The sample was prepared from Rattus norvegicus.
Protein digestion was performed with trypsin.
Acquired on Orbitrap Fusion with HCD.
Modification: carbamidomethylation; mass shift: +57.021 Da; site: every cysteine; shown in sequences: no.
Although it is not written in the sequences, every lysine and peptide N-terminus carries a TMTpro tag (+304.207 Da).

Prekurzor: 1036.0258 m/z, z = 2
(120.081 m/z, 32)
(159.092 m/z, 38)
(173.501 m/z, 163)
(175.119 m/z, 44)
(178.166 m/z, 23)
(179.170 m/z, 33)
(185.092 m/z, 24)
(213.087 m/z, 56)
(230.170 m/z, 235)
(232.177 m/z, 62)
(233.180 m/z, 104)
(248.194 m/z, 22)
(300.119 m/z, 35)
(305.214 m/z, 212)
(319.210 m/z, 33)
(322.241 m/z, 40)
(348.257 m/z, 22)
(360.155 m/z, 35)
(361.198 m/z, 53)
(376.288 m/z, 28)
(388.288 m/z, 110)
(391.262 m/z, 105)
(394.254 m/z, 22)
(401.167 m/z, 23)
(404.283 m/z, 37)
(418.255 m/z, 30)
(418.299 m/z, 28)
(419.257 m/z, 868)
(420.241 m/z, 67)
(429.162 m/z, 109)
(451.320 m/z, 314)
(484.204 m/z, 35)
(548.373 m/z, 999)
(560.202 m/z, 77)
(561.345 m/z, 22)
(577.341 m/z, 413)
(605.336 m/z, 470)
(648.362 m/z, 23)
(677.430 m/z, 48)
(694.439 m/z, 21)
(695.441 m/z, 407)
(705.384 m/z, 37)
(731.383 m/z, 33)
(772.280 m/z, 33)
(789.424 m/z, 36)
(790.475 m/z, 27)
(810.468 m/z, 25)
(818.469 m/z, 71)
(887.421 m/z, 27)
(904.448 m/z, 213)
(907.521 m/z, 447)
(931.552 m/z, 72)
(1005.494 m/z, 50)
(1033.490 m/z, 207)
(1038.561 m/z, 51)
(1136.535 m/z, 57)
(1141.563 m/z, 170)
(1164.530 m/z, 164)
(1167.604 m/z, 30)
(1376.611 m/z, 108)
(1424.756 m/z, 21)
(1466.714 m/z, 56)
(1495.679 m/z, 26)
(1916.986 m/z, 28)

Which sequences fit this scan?
NWPSDEMPDFPK
Est. probability: 0.99

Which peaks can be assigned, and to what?
451.320 (y1), 548.373 (y2), 695.441 (y3), 810.468 (y4), 907.521 (y5), 1038.561 (y6), 1167.604 (y7), 1466.714 (y10), 419.257 (b1), 605.336 (b2), 789.424 (b4), 904.448 (b5), 1033.490 (b6), 1164.530 (b7), 1376.611 (b9), 677.430 (y3-H2O), 887.421 (b5-NH3), 391.262 (a1), 577.341 (a2), 1005.494 (a6), 1136.535 (a7), 185.092 (int. PS), 213.087 (int. PD), 300.119 (int. PSD), 360.155 (int. PDF), 429.162 (int. PSDE), 560.202 (int. PSDEM), 120.081 (immonium F), 159.092 (immonium W), 305.214 (cleaved tag)

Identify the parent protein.
Rho GTPase activating protein 1 (Arhgap1, A0A0G2JYR5), residues 128 to 139 (other genes whose proteins hold it: 1).